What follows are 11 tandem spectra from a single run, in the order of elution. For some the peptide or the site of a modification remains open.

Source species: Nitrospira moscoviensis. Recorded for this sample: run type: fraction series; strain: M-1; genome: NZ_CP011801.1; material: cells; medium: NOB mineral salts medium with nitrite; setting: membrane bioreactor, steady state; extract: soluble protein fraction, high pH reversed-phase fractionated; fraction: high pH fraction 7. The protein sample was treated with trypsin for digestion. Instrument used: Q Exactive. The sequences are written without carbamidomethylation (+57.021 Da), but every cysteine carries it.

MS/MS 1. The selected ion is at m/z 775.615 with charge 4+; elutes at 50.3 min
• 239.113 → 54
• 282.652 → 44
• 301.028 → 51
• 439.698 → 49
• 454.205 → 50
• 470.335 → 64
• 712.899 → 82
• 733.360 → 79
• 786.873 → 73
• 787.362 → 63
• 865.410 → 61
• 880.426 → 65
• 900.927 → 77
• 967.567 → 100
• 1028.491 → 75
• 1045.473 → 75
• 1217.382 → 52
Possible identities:
#1 THTNPLSFM[Oxidation]PSAAGVGSAAAFGHSAEHM[Oxidation]KR | toss-up, 60%
Explained peaks: 786.873 = y15++, 239.113 = b2, 454.205 = b4, 1045.473 = b9, 733.360 = b7-H2O, 880.426 = b8-H2O

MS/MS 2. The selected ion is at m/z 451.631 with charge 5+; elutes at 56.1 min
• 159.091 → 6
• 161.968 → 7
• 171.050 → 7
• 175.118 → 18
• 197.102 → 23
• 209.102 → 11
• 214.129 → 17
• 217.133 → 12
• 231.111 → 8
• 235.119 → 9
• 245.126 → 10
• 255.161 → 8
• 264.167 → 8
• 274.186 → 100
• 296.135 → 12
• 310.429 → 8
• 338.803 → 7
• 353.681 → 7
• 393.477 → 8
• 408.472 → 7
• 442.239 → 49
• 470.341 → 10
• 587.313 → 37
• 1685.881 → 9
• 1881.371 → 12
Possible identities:
#1 GRLDLSAHPFTTSFHPTDVR | very likely, 90%
Modified residues: none
Molecular formula: C100H152N30O30
Calculated mass: 2253.1291 Da
Explained peaks: 175.118 = y1, 274.186 = y2, 587.313 = y5, 214.129 = b2, 442.239 = b4, 353.681 = y6-H2O++, 197.102 = b2-NH3, 209.102 = int(AH), 217.133 = int(PF-CO), 235.119 = int(HP), 245.126 = int(PF), 296.135 = int(SAH)

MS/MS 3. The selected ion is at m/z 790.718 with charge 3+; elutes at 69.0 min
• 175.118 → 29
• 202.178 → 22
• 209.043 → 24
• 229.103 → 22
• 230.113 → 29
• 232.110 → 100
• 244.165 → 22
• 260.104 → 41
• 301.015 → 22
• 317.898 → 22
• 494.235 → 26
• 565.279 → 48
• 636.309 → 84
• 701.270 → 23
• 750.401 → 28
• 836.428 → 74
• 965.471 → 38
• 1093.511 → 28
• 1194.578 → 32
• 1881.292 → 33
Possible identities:
#1 CVSGTKPITTMTQESIAAMTSR | very likely, 90%
Modified residues: only the fixed ones
Molecular formula: C96H168N28O35S3
Calculated mass: 2369.1389 Da
Explained peaks: 175.118 = y1, 494.235 = y4, 565.279 = y5, 636.309 = y6, 836.428 = y8, 965.471 = y9, 1093.511 = y10, 1194.578 = y11, 260.104 = b2, 232.110 = a2, 230.113 = int(TQ)

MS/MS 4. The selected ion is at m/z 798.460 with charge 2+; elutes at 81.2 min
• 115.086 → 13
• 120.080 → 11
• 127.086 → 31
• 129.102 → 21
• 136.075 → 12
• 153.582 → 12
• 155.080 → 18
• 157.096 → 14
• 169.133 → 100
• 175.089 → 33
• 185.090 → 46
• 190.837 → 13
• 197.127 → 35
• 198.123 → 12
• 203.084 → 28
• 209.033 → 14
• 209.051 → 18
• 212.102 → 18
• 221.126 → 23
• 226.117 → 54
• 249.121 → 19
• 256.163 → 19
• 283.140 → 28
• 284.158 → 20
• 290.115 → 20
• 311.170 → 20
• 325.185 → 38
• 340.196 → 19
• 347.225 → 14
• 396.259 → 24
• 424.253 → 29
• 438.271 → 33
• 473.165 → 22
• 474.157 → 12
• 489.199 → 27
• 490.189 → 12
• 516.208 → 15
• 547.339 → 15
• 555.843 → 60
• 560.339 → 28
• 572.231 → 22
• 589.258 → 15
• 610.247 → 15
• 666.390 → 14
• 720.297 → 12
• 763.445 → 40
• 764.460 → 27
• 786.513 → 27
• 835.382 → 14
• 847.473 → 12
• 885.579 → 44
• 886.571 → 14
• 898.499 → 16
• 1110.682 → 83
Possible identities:
#1 AMSPVPQVLLNVTVK | near certain, 99%
Modified residues: none
Molecular formula: C72H126N18O20S
Calculated mass: 1594.9116 Da
Explained peaks: 347.225 = y3, 560.339 = y5, 786.513 = y7, 885.579 = y8, 1110.682 = y10, 555.843 = y10++, 203.084 = b2, 290.115 = b3, 129.102 = y1-H2O, 547.339 = y10-NH3++, 175.089 = a2, 284.158 = int(SPV), 325.185 = int(VPQ), 424.253 = int(VPQV), 438.271 = int(PQVL)

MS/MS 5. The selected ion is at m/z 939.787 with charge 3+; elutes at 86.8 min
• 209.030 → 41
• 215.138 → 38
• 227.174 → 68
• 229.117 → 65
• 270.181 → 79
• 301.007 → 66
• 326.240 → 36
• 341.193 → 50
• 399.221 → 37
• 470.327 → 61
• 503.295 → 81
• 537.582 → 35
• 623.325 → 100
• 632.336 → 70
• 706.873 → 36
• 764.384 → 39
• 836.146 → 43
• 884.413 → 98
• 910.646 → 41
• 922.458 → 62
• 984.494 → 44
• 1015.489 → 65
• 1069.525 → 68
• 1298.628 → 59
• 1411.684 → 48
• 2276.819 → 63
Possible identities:
#1 GLVEMMQGQFGLDITQGKHDEGASLR | very likely, 90%
Modified residues: none
Molecular formula: C119H193N35O40S2
Calculated mass: 2816.3585 Da
Explained peaks: 503.295 = y5, 632.336 = y6, 884.413 = y8, 1069.525 = y10, 1298.628 = y12, 922.458 = y17++, 270.181 = b3, 399.221 = b4

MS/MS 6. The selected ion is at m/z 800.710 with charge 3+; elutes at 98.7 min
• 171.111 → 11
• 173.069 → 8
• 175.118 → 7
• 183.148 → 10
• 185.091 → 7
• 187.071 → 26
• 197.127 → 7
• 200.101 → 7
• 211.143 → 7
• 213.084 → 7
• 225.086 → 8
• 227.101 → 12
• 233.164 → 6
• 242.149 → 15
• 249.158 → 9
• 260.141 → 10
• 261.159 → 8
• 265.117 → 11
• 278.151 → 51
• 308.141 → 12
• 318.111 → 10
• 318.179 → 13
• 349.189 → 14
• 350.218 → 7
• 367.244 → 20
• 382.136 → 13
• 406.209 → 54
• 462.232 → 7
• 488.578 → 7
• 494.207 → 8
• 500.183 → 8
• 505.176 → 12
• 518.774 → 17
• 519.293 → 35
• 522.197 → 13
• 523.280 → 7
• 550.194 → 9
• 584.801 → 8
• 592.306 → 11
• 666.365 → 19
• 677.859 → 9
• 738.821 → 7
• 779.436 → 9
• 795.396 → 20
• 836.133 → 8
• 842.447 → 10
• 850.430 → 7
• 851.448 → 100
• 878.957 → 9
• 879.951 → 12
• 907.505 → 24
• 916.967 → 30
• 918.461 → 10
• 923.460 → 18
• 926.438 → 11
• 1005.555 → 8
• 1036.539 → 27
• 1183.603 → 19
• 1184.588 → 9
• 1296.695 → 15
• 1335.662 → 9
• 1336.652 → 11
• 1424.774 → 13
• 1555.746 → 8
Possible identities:
#1 ADYWM[Oxidation]PLRPESDGSLFLGAMK | very likely, 90%
Modified residues: oxidation on M5
Molecular formula: C108H162N26O32S2
Calculated mass: 2399.1290 Da
Explained peaks: 278.151 = y2, 349.189 = y3, 406.209 = y4, 519.293 = y5, 666.365 = y6, 187.071 = b2, 260.141 = y2-H2O, 242.149 = int(LGA), 318.179 = int(FLG), 367.244 = int(PLR)

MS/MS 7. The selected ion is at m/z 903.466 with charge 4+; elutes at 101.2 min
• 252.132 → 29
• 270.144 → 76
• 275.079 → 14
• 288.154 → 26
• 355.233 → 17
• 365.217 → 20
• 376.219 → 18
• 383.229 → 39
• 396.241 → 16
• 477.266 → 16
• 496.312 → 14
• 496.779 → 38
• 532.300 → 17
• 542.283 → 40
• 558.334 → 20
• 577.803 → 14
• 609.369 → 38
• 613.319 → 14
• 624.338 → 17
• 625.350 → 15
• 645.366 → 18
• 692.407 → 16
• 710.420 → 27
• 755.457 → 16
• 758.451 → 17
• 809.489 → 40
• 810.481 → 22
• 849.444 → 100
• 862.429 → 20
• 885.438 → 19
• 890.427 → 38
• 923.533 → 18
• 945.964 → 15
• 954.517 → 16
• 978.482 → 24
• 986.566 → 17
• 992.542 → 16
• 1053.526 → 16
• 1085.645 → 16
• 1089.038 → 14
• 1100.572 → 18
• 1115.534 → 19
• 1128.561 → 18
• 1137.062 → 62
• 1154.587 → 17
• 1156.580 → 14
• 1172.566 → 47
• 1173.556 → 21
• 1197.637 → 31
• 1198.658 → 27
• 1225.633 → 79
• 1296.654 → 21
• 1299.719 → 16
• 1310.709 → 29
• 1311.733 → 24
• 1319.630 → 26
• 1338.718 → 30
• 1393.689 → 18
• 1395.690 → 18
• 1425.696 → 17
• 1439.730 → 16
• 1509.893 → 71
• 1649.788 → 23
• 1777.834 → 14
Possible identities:
#1 ERPLITVNCAAIPATLIESELFGHEPGAFTGATK | near certain, 99%
Modified residues: only the fixed ones
Molecular formula: C161H256N42O50S
Calculated mass: 3609.8501 Da
Explained peaks: 376.219 = y4, 477.266 = y5, 624.338 = y6, 849.444 = y9, 978.482 = y10, 1115.534 = y11, 1172.566 = y12, 1319.630 = y13, 1777.834 = y17, 945.964 = y18++, 1137.062 = y22++, 609.369 = b5, 710.420 = b6, 809.489 = b7, 923.533 = b8, 542.283 = b9++, 1154.587 = b10, 577.803 = b10++, 1225.633 = b11, 613.319 = b11++, 1338.718 = b12, 1128.561 = y22-NH3++, 692.407 = b6-H2O, 396.241 = b7-H2O++, 1197.637 = a11, 252.132 = int(PAT-H2O), 270.144 = int(PAT), 275.079 = int(NC), 383.229 = int(IPAT), 496.312 = int(PATLI), 625.350 = int(PATLIE)

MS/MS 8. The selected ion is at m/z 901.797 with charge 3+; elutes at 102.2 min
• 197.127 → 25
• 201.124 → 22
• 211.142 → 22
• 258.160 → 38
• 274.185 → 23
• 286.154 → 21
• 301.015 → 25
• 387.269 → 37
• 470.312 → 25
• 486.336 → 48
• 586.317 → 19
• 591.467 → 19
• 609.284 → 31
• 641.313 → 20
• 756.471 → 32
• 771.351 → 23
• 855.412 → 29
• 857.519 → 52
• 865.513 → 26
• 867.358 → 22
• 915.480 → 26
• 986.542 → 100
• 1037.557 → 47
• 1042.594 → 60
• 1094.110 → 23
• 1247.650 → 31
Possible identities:
#1 WVTPPLADDFVTDGFGQTNGVVIVR | very likely, 90%
Modified residues: none
Molecular formula: C124H187N31O37
Calculated mass: 2702.3704 Da
Explained peaks: 274.185 = y2, 387.269 = y3, 486.336 = y4, 756.471 = y7, 857.519 = y8, 1042.594 = y10, 286.154 = b2, 258.160 = a2, 609.284 = int(PPLADD)

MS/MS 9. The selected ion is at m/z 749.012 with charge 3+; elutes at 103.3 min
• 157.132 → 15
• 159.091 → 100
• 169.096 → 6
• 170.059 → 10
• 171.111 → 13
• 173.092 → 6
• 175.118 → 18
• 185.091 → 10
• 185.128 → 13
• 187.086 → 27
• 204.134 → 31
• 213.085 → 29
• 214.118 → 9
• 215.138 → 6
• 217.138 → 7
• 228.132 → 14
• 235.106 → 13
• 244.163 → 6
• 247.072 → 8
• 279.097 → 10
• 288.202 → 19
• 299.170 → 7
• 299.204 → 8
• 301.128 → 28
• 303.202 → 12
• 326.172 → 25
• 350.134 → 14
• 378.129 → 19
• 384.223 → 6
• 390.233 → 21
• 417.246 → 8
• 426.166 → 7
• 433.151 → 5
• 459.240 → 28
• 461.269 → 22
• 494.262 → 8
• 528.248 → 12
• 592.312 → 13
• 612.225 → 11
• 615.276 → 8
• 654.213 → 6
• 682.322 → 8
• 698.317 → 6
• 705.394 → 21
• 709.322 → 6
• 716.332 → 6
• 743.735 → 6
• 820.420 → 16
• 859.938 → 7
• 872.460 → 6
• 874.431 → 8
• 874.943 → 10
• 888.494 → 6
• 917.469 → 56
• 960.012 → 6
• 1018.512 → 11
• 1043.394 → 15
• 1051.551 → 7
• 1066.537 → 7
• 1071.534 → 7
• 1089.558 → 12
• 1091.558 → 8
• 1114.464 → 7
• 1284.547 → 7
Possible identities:
#1 GGWMDFDYAIATPDLMASVGK | near certain, 99%
Modified residues: none
Molecular formula: C101H149N23O31S2
Calculated mass: 2244.0231 Da
Explained peaks: 204.134 = y2, 303.202 = y3, 390.233 = y4, 461.269 = y5, 592.312 = y6, 705.394 = y7, 820.420 = y8, 917.469 = y9, 459.240 = y9++, 1018.512 = y10, 1089.558 = y11, 301.128 = b3, 1043.394 = b9, 157.132 = int(AI-CO), 173.092 = int(AT), 185.091 = int(PD-CO), 185.128 = int(AI), 213.085 = int(PD), 235.106 = int(YA), 247.072 = int(MD), 279.097 = int(DY), 326.172 = int(PDL), 350.134 = int(DYA), 378.129 = int(DFD), 426.166 = int(FDY), 433.151 = int(WMD), 528.248 = int(PDLMA), 615.276 = int(PDLMAS), 159.091 = immonium W

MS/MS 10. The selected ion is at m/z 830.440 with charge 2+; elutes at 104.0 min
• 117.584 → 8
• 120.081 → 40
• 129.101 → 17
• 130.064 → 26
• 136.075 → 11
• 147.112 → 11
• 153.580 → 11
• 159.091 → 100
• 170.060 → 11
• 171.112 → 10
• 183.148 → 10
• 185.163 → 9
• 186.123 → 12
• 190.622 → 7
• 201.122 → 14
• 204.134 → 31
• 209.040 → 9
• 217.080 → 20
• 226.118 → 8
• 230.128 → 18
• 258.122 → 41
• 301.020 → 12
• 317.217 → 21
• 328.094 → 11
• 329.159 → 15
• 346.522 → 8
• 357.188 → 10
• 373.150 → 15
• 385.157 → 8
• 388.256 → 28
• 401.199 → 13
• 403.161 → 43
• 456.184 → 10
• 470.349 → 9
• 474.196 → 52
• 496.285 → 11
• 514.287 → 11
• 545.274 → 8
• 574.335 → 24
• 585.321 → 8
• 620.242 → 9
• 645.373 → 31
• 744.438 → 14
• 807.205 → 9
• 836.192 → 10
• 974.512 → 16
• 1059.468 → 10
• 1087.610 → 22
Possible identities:
#1 TDWAVLTEVAWALGK | near certain, 99%
Modified residues: none
Molecular formula: C78H118N18O22
Calculated mass: 1658.8668 Da
Explained peaks: 147.112 = y1, 204.134 = y2, 317.217 = y3, 388.256 = y4, 574.335 = y5, 645.373 = y6, 744.438 = y7, 974.512 = y9, 1087.610 = y10, 217.080 = b2, 403.161 = b3, 474.196 = b4, 129.101 = y1-H2O, 186.123 = y2-H2O, 585.321 = y11-NH3++, 385.157 = b3-H2O, 456.184 = b4-H2O, 171.112 = int(AV), 230.128 = int(WA-CO), 258.122 = int(WA), 329.159 = int(AWA), 357.188 = int(WAV), 373.150 = int(DWA), 401.199 = int(TEVA), 159.091 = immonium W

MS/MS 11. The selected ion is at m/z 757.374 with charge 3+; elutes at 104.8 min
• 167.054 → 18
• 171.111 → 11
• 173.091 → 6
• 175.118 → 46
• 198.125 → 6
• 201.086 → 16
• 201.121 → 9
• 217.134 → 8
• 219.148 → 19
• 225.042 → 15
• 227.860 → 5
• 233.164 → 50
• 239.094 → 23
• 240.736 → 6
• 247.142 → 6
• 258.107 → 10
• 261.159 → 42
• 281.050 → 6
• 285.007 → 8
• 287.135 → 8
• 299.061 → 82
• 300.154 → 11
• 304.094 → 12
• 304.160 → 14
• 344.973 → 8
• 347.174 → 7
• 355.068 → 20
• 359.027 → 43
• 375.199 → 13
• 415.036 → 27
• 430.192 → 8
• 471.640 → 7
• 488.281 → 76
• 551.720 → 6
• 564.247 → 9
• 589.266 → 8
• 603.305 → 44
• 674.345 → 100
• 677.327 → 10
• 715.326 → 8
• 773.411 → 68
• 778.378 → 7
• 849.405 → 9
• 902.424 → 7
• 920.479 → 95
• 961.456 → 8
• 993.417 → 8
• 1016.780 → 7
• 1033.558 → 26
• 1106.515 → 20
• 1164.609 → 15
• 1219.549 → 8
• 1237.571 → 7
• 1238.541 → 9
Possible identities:
#1 LFMGDITAEQMLFVADLAER | near certain, 99%
Modified residues: none
Molecular formula: C101H160N24O31S2
Calculated mass: 2269.1123 Da
Explained peaks: 175.118 = y1, 304.160 = y2, 375.199 = y3, 488.281 = y4, 603.305 = y5, 674.345 = y6, 773.411 = y7, 920.479 = y8, 1033.558 = y9, 1164.609 = y10, 261.159 = b2, 564.247 = b5, 677.327 = b6, 778.378 = b7, 849.405 = b8, 1106.515 = b10, 287.135 = y2-NH3, 1219.549 = b11-H2O, 233.164 = a2, 171.111 = int(VA), 173.091 = int(TA), 201.086 = int(AE), 219.148 = int(FV-CO), 247.142 = int(FV), 258.107 = int(EQ), 300.154 = int(ADL), 304.094 = int(MGD), 430.192 = int(TAEQ)